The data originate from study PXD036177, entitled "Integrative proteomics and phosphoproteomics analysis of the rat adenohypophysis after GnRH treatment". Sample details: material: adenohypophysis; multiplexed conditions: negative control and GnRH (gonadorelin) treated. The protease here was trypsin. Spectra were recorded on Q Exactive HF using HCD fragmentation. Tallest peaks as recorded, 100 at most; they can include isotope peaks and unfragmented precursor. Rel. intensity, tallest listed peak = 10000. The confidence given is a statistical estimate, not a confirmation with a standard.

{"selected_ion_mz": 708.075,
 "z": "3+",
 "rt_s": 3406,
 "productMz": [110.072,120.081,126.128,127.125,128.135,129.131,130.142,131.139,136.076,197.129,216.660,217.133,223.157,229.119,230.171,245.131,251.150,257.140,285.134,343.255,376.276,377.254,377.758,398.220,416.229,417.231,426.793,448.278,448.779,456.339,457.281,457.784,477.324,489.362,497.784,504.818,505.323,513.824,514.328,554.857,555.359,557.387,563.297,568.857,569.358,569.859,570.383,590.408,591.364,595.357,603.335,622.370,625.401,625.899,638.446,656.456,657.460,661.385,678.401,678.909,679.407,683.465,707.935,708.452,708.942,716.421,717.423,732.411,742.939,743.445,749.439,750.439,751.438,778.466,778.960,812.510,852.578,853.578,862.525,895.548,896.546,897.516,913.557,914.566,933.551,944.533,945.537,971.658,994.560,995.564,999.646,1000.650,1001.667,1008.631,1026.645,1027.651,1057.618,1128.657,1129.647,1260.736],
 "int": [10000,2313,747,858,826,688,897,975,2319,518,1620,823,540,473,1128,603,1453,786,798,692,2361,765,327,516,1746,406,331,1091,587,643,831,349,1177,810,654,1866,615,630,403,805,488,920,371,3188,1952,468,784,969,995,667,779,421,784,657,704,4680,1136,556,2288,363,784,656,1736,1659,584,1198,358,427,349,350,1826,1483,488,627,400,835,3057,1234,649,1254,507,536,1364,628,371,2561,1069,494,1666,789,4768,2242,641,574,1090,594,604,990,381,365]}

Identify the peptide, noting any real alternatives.
(+229.16)-FPEILDLAPFC(+57.02)TLK(+229.16)
Match probability: 99%
Close rivals: none close

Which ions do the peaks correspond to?
944.533 = b6, 376.276 = y1, 120.081 = imm F, 994.560 = y6, 716.421 = b4, 230.171 = cleaved tag, 945.537 = b6 13C, 1128.657 = b8, 131.139 = tag reporter, 590.408 = y3, 130.142 = tag reporter, 127.125 = tag reporter, 128.135 = tag reporter, 489.362 = y2, 995.564 = y6 13C, 603.335 = b3, 126.128 = tag reporter, 129.131 = tag reporter, 497.784 = y6++, 1057.618 = b7, 897.516 = y5, 717.423 = b4 13C